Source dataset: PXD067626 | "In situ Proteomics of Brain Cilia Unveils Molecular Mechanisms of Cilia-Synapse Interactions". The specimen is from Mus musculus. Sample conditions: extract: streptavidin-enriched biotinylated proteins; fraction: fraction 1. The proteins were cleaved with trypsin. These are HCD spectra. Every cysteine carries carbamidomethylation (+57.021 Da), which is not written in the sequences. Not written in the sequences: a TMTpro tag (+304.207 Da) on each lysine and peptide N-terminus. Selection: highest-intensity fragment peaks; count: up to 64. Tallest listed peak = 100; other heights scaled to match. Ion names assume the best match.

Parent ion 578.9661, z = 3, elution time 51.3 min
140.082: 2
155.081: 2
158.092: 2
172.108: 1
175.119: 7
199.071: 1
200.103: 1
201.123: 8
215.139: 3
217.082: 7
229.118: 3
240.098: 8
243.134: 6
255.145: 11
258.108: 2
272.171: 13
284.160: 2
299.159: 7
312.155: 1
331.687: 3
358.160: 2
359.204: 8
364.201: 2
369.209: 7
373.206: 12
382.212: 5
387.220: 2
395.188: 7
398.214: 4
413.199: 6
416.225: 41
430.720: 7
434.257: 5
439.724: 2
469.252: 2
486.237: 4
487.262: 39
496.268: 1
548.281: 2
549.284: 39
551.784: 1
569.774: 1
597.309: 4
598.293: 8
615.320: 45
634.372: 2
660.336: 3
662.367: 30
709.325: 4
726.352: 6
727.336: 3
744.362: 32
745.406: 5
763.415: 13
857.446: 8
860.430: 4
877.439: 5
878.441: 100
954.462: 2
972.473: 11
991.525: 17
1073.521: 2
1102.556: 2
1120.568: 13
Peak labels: 175.119 [y1 +R]; 272.171 [y2 +P]; 359.204 [y3 +S]; 416.225 [y4 +G]; 487.262 [y5 +A]; 615.320 [y6 +Q]; 744.362 [y7 +E]; 857.446 [y8 +L]; 972.473 [y9 +D]; 1073.521 [y10 +T]; 434.257 [b1 +E]; 549.284 [b2 +D]; 662.367 [b3 +L]; 763.415 [b4 +T]; 878.441 [b5 +D]; 991.525 [b6 +L]; 1120.568 [b7 +E]; 158.092 [y1-NH3]; 255.145 [y2-NH3]; 398.214 [y4-H2O]; 200.103 [y4-NH3²⁺]; 469.252 [y5-H2O]; 597.309 [y6-H2O]; 598.293 [y6-NH3]; 299.159 [y6-H2O²⁺]; 726.352 [y7-H2O]; 727.336 [y7-NH3]; 954.462 [y9-H2O]; 745.406 [b4-H2O]; 860.430 [b5-H2O]; 1102.556 [b7-H2O]; 634.372 [a3]; 199.071 [internal TD-H2O]; 201.123 [internal DL-CO]; 215.139 [internal LT]; 217.082 [internal TD]; 229.118 [internal DL]; 240.098 [internal EQ-H2O]; 243.134 [internal LE]; 258.108 [internal EQ]; 358.160 [internal DLE]
Match: EDLTDLEQAGSPR
Chance of being right: 0.99
Competing matches: none
Modified residues: only the fixed ones | Calculated mass: 1733.8756 Da | Mass error: +0.5 ppm | Bonds covered: 12 of 12 | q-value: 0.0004 | Protein: Golgi-specific brefeldin A-resistance guanine nucleotide exchange factor 1 (Gbf1, Q6DFZ1) | Protein positions: 304-316 | Measured neutral mass: 1733.876 Da